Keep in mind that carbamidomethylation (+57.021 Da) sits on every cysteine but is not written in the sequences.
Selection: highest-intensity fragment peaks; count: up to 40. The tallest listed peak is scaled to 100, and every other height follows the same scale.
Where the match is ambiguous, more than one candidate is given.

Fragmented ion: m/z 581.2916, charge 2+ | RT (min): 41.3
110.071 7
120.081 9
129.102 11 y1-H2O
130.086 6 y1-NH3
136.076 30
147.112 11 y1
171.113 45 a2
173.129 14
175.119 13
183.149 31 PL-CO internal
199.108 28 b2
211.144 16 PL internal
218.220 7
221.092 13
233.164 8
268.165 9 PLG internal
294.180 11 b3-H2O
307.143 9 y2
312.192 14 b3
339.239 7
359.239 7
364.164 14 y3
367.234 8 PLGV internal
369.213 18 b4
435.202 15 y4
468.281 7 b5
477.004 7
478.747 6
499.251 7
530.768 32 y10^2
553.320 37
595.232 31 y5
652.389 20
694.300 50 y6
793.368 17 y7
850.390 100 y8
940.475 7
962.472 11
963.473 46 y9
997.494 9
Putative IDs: {"TPLGVVCAGCK": "secure, 99%"}
Calculated mass: 1160.5682 Da | Mass error: +0.4 ppm | Matched intensity: 71% | Cleavages seen: 10 of 10 | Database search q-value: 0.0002 | Protein: Predicted carbohydrate kinase, contains PfkB domain (A0A0F7SMQ0) | Taxon: Phaffia rhodozyma | Neutral mass: 1160.569 Da | Order taken from the database: none

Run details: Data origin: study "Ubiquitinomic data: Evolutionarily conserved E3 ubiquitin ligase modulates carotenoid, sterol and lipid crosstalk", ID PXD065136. Material from Phaffia rhodozyma was analysed. The sample: strain: CBS 6938; material: cells; time: 12 h culture; extract: K-ε-GG ubiquitin remnant peptide enrichment. The protein sample was treated with trypsin for digestion. Which instrument and fragmentation? Q Exactive HF-X and HCD.